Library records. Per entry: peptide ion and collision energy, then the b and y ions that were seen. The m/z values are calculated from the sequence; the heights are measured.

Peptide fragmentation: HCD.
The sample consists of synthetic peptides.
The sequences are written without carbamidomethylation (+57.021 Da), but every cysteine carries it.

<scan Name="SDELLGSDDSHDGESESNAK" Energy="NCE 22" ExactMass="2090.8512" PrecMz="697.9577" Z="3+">
<peak_mz>203.066 332.109 445.193 558.277 580.744 615.298 638.258 695.771 739.287 767.798 824.340 880.882 936.391 945.403</peak_mz>
<abundance>5 13 16 14 2 2 1 4 11 100 49 16 1 8</abundance>
<assignment>"b2" "b3" "b4" "b5" "y11(2+)" "b6" "y12(2+)" "y13(2+)" "y14(2+)" "y15(2+)" "y16(2+)" "y17(2+)" "y9" "y18(2+)"</assignment>
</scan>

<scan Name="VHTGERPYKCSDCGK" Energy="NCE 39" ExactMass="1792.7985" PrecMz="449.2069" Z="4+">
<peak_mz>147.113 204.134 237.135 338.182 363.631 364.165 424.194 427.678 470.735 479.192 519.898 566.224 635.787 658.314 700.308 726.255 728.819 779.343 854.349 1114.466</peak_mz>
<abundance>40 56 90 7 5 100 4 4 4 32 4 56 7 7 4 42 21 13 8 5</abundance>
<assignment>"y1" "y2" "b2" "b3" "y6(2+)" "y3" "y10(3+)" "y7(2+)" "b8(2+)" "y4" "y13(3+)" "y5" "y10(2+)" "b11(2+)" "y11(2+)" "y6" "y12(2+)" "y13(2+)" "y7" "y9"</assignment>
</scan>

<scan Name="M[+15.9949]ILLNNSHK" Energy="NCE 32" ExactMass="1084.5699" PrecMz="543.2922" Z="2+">
<peak_mz>147.113 261.127 284.172 356.690 371.204 374.211 413.233 469.775 485.247 487.295 599.290 712.374 802.413 825.458 938.542</peak_mz>
<abundance>8 52 14 2 8 41 8 2 9 2 37 63 1 100 8</abundance>
<assignment>"y1" "b2" "y2" "y6(2+)" "y3" "b3" "y7(2+)" "y8(2+)" "y4" "b4" "y5" "y6" "b7" "y7" "y8"</assignment>
</scan>

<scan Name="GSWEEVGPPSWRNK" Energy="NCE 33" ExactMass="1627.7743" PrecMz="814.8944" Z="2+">
<peak_mz>147.113 261.156 331.140 417.257 442.741 460.183 471.251 520.785 585.307 589.225 603.336 649.828 688.294 690.368 745.315 786.384 787.421 884.474 941.495 1040.564 1169.606 1298.649</peak_mz>
<abundance>3 1 6 4 5 9 2 3 2 11 5 4 3 4 2 3 12 57 100 33 16 8</abundance>
<assignment>"y1" "y2" "b3" "y3" "y7(2+)" "b4" "y8(2+)" "y9(2+)" "y10(2+)" "b5" "y4" "y11(2+)" "b6" "y5" "b7" "y13(2+)" "y6" "y7" "y8" "y9" "y10" "y11"</assignment>
</scan>

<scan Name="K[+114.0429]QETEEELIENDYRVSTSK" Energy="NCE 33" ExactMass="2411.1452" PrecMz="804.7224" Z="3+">
<peak_mz>147.113 234.145 335.193 371.204 420.732 422.225 494.715 500.246 521.293 535.267 599.789 601.294 656.331 677.394 712.873 730.337 777.394 840.457 841.915 859.379 906.437 955.484 956.960 988.422 1021.482 1069.527 1085.511 1101.506 1198.570 1214.590 1311.654 1424.738 1553.781 1682.823</peak_mz>
<abundance>14 22 11 21 20 12 10 21 6 15 18 6 18 7 14 11 11 48 12 17 17 20 30 44 66 51 17 31 100 6 52 17 9 7</abundance>
<assignment>"y1" "y2" "y3" "b2" "y7(2+)" "y4" "b7(2+)" "b3" "y5" "y9(2+)" "y10(2+)" "b4" "y11(2+)" "y6" "y12(2+)" "b5" "y13(2+)" "y7" "y14(2+)" "b6" "y15(2+)" "y8" "y16(2+)" "b7" "y17(2+)" "y9" "y18(2+)" "b8" "y10" "b9" "y11" "y12" "y13" "y14"</assignment>
</scan>

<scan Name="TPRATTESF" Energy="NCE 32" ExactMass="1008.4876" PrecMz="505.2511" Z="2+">
<peak_mz>166.086 199.108 253.118 355.209 379.196 422.712 426.246 527.294 628.341 757.384 811.394 844.416 908.447</peak_mz>
<abundance>89 1 64 4 4 3 4 12 21 100 2 48 2</abundance>
<assignment>"y1" "b2" "y2" "b3" "b7(2+)" "b8(2+)" "b4" "b5" "b6" "b7" "y7" "b8" "y8"</assignment>
</scan>

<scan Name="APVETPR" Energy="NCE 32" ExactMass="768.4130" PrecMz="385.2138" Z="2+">
<peak_mz>169.097 175.119 272.172 349.695 373.219 502.262 601.330 698.383</peak_mz>
<abundance>20 33 11 38 24 90 100 18</abundance>
<assignment>"b2" "y1" "y2" "y6(2+)" "y3" "y4" "y5" "y6"</assignment>
</scan>

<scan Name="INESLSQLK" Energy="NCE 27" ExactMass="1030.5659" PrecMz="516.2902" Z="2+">
<peak_mz>147.113 228.134 260.197 357.177 388.255 444.209 459.748 475.287 588.372 675.404 772.384 804.446 885.468 918.489</peak_mz>
<abundance>24 46 8 10 4 5 9 29 30 56 3 100 4 92</abundance>
<assignment>"y1" "b2" "y2" "b3" "y3" "b4" "y8(2+)" "y4" "y5" "y6" "b7" "y7" "b8" "y8"</assignment>
</scan>

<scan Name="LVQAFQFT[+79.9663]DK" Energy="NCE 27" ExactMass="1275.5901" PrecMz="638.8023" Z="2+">
<peak_mz>147.113 213.160 262.140 341.218 412.255 443.154 532.726 582.260 865.349 936.386 1064.445</peak_mz>
<abundance>63 61 12 55 21 16 40 30 93 100 34</abundance>
<assignment>"y1" "b2" "y2" "b3" "b4" "y3" "y8(2+)" "y9(2+)" "y6" "y7" "y8"</assignment>
</scan>